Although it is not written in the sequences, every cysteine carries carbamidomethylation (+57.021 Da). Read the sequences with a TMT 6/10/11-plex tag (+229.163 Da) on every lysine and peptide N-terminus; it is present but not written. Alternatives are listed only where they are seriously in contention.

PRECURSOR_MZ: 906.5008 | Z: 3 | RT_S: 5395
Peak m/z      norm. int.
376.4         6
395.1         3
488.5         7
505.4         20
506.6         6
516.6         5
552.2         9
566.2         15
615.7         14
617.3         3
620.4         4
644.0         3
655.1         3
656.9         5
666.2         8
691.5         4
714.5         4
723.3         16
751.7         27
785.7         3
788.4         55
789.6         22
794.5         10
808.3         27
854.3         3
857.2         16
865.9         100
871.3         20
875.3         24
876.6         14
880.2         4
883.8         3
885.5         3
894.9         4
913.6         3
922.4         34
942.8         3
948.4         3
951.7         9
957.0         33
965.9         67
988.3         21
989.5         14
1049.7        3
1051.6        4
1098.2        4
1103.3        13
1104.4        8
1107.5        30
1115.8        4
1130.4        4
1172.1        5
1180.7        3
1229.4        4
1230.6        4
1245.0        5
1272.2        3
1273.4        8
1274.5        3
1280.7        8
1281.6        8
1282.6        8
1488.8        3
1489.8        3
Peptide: EEEKGVVTNGLDLSPADEK, probability 99%
Elemental formula: C109[13C]12H200N25[15N]3O41
Error: +2.4 ppm
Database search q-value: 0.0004
Protein: Neurofilament medium polypeptide (NEFM, P07197)
Taxon: Homo sapiens
Neutral mass: 2716.481 Da
Stretches of unproven order: E1-E2, K4-V6, E18-K19
Explained peaks: 505.4: y2; 506.6: y2 13C; 552.2: y8^2+; 566.2: b6^2+; 615.7: b7^2+; 617.3: b3; 620.4: y3; 666.2: b8^2+; 691.5: y4; 723.3: b9^2+; 751.7: b10^2+; 788.4: y5; 789.6: y5 13C; 794.5: y13^2+; 808.3: b11^2+; 857.2: y6-H2O or b12-NH3^2+; 865.9: b12^2+; 875.3: y6; 922.4: b13^2+; 965.9: b14^2+; 988.3: y7; 989.5: y7 13C; 1049.7: b16^2+; 1103.3: y8; 1104.4: y8 13C; 1107.5: b17^2+; 1115.8: y17^2+; 1130.4: b6; 1229.4: b7; 1230.6: b7 13C; 1273.4: y10; 1274.5: y10 13C; 1488.8: y12; 1489.8: y12 13C

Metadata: The sample is from Homo sapiens. Proteolysis: trypsin. Measured on Orbitrap Fusion (CID). Expect fragment mass errors of up to 0.5 m/z.